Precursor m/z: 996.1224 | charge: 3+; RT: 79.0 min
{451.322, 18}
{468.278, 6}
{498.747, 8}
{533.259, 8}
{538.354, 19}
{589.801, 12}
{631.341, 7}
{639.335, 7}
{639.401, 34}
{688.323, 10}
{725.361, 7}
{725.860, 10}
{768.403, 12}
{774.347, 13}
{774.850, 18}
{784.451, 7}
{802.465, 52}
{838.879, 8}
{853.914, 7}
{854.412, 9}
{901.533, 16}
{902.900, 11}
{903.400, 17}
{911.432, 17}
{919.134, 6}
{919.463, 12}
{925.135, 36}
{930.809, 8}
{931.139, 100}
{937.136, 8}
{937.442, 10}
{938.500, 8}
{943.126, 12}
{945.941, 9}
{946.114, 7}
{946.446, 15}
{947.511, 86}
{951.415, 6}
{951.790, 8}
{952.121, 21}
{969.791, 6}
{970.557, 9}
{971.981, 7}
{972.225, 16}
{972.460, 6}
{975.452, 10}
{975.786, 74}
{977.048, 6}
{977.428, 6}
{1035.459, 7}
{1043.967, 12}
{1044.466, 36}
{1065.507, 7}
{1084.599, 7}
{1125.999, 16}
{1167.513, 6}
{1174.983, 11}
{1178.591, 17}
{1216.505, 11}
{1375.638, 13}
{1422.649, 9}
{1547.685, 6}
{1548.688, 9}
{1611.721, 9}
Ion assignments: 451.32 y1; 538.35 y2; 639.40 y3; 802.47 y4; 901.53 y5; 1611.72 y11; 468.28 b1; 631.34 b2; 768.40 b3; 498.75 b5^2+; 1375.64 b8; 688.32 b8^2+; 1547.69 b10; 774.35 b10^2+; 902.90 b12^2+; 784.45 y4-H2O; 970.56 y6-H3PO4; 1084.60 y7-H3PO4; 1422.65 y9-NH3; 1065.51 b6-H3PO4; 533.26 b6-H3PO4^2+; 1178.59 b7-H3PO4; 589.80 b7-H3PO4^2+; 639.34 b8-H3PO4^2+; 725.36 b10-H3PO4^2+; 853.91 b12-H3PO4^2+; 951.42 b13-NH3^2+; 1043.97 b15-H3PO4^2+; 1216.51 b17-NH3^2+; 725.86 b10-H3PO4^2+ iso1; 774.85 b10^2+ iso1; 854.41 b12-H3PO4^2+ iso1; 903.40 b12^2+ iso1; 1548.69 b10 iso1
Suggested sequence: (+304.21)-YYHNNS(+79.97)IVGDQENS(+79.97)VYTSK(+304.21)
Estimated confidence: near certain, 99%
Chemical formula: C112[13C]14H192N28[15N]4O47P2
Monoisotopic mass: 2985.3444 Da
Error: +0.3 ppm
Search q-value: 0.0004
Source protein: Uncharacterized protein (PF3D7_1227700, Q8I5E1)
Position in protein: 652-670
Neutral mass: 2985.345 Da

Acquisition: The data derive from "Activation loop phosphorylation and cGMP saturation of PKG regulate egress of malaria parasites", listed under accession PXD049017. Material from Plasmodium falciparum 3D7 was analysed. The study examines how stimulation loop phosphorylation (T695) and cGMP binding regulate the Plasmodium falciparum cGMP-dependent protein kinase PKG during egress. Schizonts from a PKG-GFP control line and rapamycin-treated T695A and T695E mutant lines were synchronised with compound 2, released for 15 minutes, and profiled by TMTpro 18-plex phosphoproteomics. All conditions are mixed in each run. Digestion: trypsin. Which instrument and fragmentation? Orbitrap Eclipse and CID.